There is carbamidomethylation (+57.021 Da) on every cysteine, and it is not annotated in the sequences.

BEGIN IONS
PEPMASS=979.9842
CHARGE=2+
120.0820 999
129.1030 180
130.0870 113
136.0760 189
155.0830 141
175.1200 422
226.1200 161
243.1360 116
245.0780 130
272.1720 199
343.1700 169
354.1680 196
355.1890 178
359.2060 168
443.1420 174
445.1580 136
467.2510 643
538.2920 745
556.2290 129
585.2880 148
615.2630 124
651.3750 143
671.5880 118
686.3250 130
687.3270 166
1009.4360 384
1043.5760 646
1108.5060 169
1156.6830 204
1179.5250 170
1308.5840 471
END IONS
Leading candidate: (-17.03)-QLELAIEAVFDSWDSPR (prob. 99%)
PTMs: cyclisation to pyroglutamate on the N-terminus
Monoisotopic mass: 1957.9422 Da
Mass error: +6.0 ppm
Intensity explained: 60%
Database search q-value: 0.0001
Order not shown by the fragments: Q1-E3, F10-D14
Peak annotations:
ion	m/z
Imm-F	120.0820
b5	538.2920
b4	467.2510
y11	1308.5840
y1	175.1200
y8	1009.4360
y2	272.1720
b3	354.1680
y10	1179.5250
y9	1108.5060
y3	359.2060
b6	651.3750
int. LE	243.1360

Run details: Derived from Arabidopsis thaliana. Experimental condition: strain: Col-0; genotype: wild type; material: seedlings (cotyledons); treatment: lincomycin; time: 6 days after sowing; extract: soluble protein fraction. Proteolysis: trypsin. What were the spectra measured on? Q Exactive.